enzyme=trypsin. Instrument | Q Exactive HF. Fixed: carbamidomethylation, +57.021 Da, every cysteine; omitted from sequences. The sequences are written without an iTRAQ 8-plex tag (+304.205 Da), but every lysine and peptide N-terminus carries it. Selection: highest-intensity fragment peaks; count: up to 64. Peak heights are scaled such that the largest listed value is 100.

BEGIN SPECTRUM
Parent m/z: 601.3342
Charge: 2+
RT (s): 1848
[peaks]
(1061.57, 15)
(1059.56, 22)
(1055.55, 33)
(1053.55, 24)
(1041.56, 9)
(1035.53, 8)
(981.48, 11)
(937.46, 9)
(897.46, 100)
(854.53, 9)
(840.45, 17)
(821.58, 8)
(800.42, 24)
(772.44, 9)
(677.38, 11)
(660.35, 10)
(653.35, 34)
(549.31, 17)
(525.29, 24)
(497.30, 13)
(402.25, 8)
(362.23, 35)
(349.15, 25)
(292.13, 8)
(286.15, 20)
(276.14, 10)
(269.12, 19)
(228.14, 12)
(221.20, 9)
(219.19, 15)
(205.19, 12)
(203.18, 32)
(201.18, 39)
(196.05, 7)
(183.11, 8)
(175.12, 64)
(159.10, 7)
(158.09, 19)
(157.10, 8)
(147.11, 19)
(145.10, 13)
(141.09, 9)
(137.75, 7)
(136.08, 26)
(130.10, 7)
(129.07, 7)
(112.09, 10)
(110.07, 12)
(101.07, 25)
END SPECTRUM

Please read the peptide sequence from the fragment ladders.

The precursor at m/z 601.3342, charge 2+, has a neutral mass of 1200.654 Da.

Here is the y series, read from the C-terminus and starting from water plus a proton (19.018):
y1 175.12: +156.10 = R
y3 402.25: +227.13 = a gap that fits A + R, or L/I + N, or Q + V (order open)
y4 549.31: +147.06 = F
y5 677.38: +128.07 = Q
y6 840.45: +163.07 = Y
Last y -> MH+ (whole peptide): 361.21 = G with the terminal +304.21

b ladder as read from the N-terminus, with a proton (1.007) as the base:
b1 362.23: +361.22 = G with the terminal +304.21
b2 525.29: +163.06 = Y
b3 653.35: +128.06 = Q
b4 800.42: +147.07 = F
Step from the last b ion to MH+ less water: 383.23 = a stretch of undetermined residues

The steps fix GYQF{227.13}R, where a mass stands for residues that they leave open.

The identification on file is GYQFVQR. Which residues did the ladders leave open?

Gap 227.13 -> VQ (227.127)
Whole peptide: calculated 1200.656 Da, measured 1200.654.

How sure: probable, 95%
What each peak is:
175.12 → y1
402.25 → y3
549.31 → y4
677.38 → y5
840.45 → y6
362.23 → b1
525.29 → b2
653.35 → b3
800.42 → b4
158.09 → y1-NH3
286.15 → y2-NH3
660.35 → y5-NH3
497.30 → a2
101.07 → imm. Q
112.09 → imm. R-NH3
136.08 → imm. Y